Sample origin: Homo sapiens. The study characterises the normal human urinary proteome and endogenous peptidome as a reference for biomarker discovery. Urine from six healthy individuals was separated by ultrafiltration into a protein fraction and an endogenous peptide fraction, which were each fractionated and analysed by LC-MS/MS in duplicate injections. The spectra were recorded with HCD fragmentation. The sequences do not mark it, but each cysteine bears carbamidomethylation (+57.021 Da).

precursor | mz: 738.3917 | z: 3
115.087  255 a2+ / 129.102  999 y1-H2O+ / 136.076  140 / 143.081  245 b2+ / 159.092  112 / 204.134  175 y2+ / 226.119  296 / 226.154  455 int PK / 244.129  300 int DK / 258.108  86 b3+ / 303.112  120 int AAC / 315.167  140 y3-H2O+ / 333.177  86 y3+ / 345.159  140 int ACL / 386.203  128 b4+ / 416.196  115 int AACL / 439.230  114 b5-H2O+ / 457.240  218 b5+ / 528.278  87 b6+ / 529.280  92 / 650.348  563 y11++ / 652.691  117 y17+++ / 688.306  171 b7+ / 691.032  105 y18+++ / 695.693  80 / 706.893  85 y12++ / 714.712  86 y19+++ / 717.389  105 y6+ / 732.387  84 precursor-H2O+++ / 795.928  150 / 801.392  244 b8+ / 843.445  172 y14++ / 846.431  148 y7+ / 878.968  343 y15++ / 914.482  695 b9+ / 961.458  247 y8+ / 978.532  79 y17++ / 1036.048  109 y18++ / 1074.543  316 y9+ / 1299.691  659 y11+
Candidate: AADKAACLLPKLDELRDEGK (0.99)
PTMs: only the fixed ones
Molecular formula: C94H161N27O32S
Calculated monoisotopic mass: 2212.1522 Da
Bonds covered: 15 of 19
Measured neutral mass: 2212.153 Da